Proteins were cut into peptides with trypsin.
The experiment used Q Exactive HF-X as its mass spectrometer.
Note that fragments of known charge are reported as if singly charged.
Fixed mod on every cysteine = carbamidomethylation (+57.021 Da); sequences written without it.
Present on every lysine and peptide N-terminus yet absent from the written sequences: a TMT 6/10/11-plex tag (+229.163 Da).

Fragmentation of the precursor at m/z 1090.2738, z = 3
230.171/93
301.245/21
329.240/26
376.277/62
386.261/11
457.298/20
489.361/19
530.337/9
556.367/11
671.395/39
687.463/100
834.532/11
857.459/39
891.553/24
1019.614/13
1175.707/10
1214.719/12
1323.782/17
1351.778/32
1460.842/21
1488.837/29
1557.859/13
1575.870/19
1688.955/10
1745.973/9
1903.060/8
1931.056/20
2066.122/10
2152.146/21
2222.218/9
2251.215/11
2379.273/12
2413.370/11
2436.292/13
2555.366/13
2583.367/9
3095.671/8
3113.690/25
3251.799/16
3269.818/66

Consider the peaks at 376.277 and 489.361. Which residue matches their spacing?
It works out to 113.084, which fits leucine or isoleucine (L/I) (residue mass 113.084).

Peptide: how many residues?
The peptide has 25 residues.

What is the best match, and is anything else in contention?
{"VGAVDADKHHSLGGQYGVQGFPTIK": "confident"}

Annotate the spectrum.
tag ion at 230.17, a1 at 301.25, b1 at 329.24, y1 at 376.28, b2 at 386.26, b3 at 457.30, y2 at 489.36, b4 at 556.37, b5 at 671.40, y4 at 687.46, y5 at 834.53, b7 at 857.46, y6 at 891.55, y7 at 1019.61, y9 at 1175.71, b8 at 1214.72, a9 at 1323.78, b9 at 1351.78, a10 at 1460.84, b10 at 1488.84, b11-H2O at 1557.86, b11 at 1575.87, b12 at 1688.96, b13 at 1745.97, a15 at 1903.06, b15 at 1931.06

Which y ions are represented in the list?
y1, y2, y4, y5, y6, y7 and y9.

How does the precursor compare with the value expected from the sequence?
The expected m/z is 1090.2730, making the error +0.7 ppm.

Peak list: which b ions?
b1, b2, b3, b4, b5, b7, b8, b9, b10, b11, b12, b13 and b15.